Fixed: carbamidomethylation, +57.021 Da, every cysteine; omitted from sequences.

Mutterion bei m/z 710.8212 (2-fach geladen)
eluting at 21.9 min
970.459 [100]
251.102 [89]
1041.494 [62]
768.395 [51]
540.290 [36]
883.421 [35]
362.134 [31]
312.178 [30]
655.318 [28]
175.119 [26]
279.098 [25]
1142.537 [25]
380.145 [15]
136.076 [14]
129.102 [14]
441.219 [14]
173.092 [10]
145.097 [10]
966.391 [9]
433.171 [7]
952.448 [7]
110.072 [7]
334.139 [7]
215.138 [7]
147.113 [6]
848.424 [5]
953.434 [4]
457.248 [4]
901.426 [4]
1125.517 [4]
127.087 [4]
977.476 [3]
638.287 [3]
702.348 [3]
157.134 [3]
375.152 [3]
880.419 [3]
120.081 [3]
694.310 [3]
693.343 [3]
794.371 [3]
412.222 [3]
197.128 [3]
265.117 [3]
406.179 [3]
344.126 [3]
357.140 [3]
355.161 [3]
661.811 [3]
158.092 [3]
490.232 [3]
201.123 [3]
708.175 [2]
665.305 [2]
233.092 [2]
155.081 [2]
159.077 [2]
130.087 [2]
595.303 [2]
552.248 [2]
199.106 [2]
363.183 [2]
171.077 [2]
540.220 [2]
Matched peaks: y1 +R = 175.119, y2 +H = 312.178, y3 +E = 441.219, y4 +V = 540.290, y5 +D = 655.318, y6 +L = 768.395, y7 +D = 883.421, y8 +S = 970.459, y9 +A = 1041.494, y10 +T = 1142.537, b2 +DY = 279.098, b3 +T = 380.145, y1-NH3 = 158.092, y5-NH3 = 638.287, y8-H2O = 952.448, y8-NH3 = 953.434, y10-NH3 = 1125.517, b3-H2O = 362.134, b4-H2O = 433.171, a2 = 251.102, internal TA-CO = 145.097, internal TA-H2O = 155.081, internal AS = 159.077, internal TA = 173.092, internal YT = 265.117, internal TASD = 375.152, immonium H = 110.072, immonium Y = 136.076
Shortlist: {"DYTASDLDVEHR": "secure"}
PTMs: none
Molecular formula: C59H89N17O24
Calculated mass: 1419.6266 Da
Precursor mass error: +0.9 ppm
Explained intensity: 83%
Residues whose order the peaks leave open: D1-Y2

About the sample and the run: organism=Apis mellifera. Peptides were produced with trypsin as the protease. Data acquired on Q Exactive.